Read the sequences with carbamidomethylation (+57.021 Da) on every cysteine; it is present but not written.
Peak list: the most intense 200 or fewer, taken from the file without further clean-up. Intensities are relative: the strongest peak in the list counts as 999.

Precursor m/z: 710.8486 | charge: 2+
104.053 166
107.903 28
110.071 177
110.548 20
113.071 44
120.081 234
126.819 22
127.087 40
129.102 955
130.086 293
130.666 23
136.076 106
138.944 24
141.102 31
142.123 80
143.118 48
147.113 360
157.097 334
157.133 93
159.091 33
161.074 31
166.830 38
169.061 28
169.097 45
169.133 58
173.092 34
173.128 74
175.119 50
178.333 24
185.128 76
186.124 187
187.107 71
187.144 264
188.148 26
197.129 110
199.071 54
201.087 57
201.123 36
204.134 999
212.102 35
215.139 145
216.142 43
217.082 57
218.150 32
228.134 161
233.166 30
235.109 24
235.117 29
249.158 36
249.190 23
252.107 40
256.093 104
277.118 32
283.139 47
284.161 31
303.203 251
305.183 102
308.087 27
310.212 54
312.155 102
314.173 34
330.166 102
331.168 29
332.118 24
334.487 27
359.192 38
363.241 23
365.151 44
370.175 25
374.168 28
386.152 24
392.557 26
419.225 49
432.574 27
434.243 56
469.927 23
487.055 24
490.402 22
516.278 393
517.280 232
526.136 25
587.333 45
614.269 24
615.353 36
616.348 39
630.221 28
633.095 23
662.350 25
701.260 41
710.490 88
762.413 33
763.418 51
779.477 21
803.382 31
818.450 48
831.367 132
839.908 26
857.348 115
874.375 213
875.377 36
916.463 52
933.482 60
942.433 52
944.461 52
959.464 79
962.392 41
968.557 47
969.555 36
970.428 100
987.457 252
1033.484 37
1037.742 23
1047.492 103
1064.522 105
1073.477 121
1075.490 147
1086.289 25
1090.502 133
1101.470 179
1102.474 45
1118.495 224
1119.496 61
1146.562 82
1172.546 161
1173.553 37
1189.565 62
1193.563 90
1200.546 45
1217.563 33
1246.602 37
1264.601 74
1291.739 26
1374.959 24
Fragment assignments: 104.053 imm M | 129.102 a1 | 130.086 y1-NH3 | 147.113 y1 | 157.097 b1 | 173.092 AE-CO internal | 186.124 y2-H2O | 187.107 y2-NH3 | 201.087 AE internal | 204.134 y2 | 228.134 b2 | 303.203 y3 | 434.243 y4 | 662.350 y6 | 818.450 y7 | 857.348 b7-NH3 | 874.375 b7 | 875.377 b7 iso1 | 916.463 y8-NH3 | 933.482 y8 | 959.464 a8 | 970.428 b8-NH3 | 987.457 b8 | 1047.492 y9-NH3 | 1064.522 y9 | 1090.502 a9 | 1101.470 b9-NH3 | 1102.474 b9-NH3 iso1 | 1118.495 b9 | 1119.496 b9 iso1 | 1189.565 a10 | 1193.563 y10 | 1200.546 b10-NH3 | 1217.563 b10 | 1246.602 y11-H2O | 1264.601 y11
Peptide call: [+43.0058]-LAEMDRDLMVGK
Estimated probability: 0.99
Precursor mass error: -1.7 ppm
Share of listed intensity explained: 52%
Backbone bonds with an ion: 11 of 11

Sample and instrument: The biological material was derived from Homo sapiens. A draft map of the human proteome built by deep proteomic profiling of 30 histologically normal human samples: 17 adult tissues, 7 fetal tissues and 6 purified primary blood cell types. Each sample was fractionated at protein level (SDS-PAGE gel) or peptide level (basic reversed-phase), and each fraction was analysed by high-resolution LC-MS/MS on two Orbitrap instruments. Experimental condition: clinical group: histologically normal; time: adult; material: CD4+ T cells; extract: basic reversed-phase peptide fractionation; method: basic reversed-phase fractionation, LTQ Orbitrap Velos; fraction: 03. The peptides come from proteins digested with trypsin. Fragment ions were generated by HCD.